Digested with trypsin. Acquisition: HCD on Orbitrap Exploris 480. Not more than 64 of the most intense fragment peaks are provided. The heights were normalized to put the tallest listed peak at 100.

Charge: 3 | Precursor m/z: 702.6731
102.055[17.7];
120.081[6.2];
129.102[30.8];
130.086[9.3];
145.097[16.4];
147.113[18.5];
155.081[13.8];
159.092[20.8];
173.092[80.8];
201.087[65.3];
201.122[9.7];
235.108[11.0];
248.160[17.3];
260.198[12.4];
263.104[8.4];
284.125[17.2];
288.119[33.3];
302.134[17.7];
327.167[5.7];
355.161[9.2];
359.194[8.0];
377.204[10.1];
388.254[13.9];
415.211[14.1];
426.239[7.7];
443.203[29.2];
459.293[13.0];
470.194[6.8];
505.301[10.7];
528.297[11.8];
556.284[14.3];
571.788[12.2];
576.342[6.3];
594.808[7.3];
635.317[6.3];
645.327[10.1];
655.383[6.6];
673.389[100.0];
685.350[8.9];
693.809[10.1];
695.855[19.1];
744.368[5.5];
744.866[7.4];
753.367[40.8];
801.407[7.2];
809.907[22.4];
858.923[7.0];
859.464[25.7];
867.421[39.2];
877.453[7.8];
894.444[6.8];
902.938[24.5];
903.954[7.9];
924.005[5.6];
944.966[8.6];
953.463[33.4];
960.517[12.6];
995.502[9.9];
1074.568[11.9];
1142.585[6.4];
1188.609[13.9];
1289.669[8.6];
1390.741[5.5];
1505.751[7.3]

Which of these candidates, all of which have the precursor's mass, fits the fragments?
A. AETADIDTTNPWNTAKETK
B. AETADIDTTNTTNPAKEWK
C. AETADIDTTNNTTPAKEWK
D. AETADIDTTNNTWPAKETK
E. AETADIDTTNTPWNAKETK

The peptide is AETADIDTTNNTWPAKETK (D).

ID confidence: 0.99
Fragment ions:
102.055 immonium E
129.102 y1-H2O
130.086 y1-NH3
147.113 y1
159.092 immonium W
173.092 a2
201.087 b2
248.160 y2
284.125 b3-H2O
288.119 TAD internal
302.134 b3
355.161 b4-H2O
359.194 y3-H2O
377.204 y3
470.194 b5-H2O
505.301 y4
576.342 y5
594.808 y10^2
645.327 y11^2
655.383 y6-H2O
673.389 y6
695.855 y12^2
744.368 y13-H2O^2
744.866 y13-NH3^2
753.367 y13^2
801.407 y14-NH3^2
809.907 y14^2
858.923 y15-NH3^2
859.464 y7
867.421 y15^2
902.938 y16^2
944.966 y17-NH3^2
953.463 y17^2
960.517 y8
1074.568 y9
1188.609 y10
1289.669 y11
1505.751 y13